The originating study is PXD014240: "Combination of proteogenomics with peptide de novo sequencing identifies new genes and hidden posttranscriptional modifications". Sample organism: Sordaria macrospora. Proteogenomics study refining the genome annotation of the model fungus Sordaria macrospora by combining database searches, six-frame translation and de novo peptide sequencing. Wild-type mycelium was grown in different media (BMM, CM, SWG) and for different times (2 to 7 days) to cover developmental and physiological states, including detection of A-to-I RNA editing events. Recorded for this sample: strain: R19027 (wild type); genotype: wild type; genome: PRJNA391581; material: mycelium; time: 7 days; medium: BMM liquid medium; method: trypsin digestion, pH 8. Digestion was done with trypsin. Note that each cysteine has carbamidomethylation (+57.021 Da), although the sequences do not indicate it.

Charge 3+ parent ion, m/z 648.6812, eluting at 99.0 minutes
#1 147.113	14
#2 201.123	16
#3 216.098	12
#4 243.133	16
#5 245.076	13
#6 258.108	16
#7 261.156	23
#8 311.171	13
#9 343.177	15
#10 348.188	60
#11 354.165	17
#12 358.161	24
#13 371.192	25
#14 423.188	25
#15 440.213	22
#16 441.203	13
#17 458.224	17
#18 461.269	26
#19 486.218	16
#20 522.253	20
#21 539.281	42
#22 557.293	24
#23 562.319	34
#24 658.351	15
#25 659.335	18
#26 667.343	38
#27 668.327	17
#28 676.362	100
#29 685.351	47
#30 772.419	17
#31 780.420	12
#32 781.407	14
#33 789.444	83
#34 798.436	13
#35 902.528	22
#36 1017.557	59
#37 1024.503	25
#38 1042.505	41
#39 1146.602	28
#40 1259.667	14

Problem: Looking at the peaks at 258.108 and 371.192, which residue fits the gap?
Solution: Between the peaks lies a gap of 113.084, matching leucine or isoleucine (L/I), for which the residue mass is 113.084.

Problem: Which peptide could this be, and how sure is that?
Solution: QELSVQLEDLLNTLSNK [99%]

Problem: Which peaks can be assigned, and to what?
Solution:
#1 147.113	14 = y1
#2 201.123	16 = int LS
#3 216.098	12 = int NT
#4 243.133	16 = int EL
#5 245.076	13 = int ED
#6 258.108	16 = b2
#7 261.156	23 = y2
#8 311.171	13 = unassigned
#9 343.177	15 = unassigned
#10 348.188	60 = y3
#11 354.165	17 = b3-NH3
#12 358.161	24 = int LED
#13 371.192	25 = b3
#14 423.188	25 = unassigned
#15 440.213	22 = b4-H2O
#16 441.203	13 = b4-NH3
#17 458.224	17 = b4
#18 461.269	26 = y4
#19 486.218	16 = int QLED
#20 522.253	20 = unassigned
#21 539.281	42 = b5-H2O
#22 557.293	24 = b5
#23 562.319	34 = y5
#24 658.351	15 = y6-H2O
#25 659.335	18 = y6-NH3
#26 667.343	38 = b6-H2O
#27 668.327	17 = b6-NH3
#28 676.362	100 = y6
#29 685.351	47 = b6
#30 772.419	17 = y7-NH3
#31 780.420	12 = b7-H2O
#32 781.407	14 = b7-NH3
#33 789.444	83 = y7
#34 798.436	13 = b7
#35 902.528	22 = y8
#36 1017.557	59 = y9
#37 1024.503	25 = b9-H2O
#38 1042.505	41 = b9
#39 1146.602	28 = y10
#40 1259.667	14 = unassigned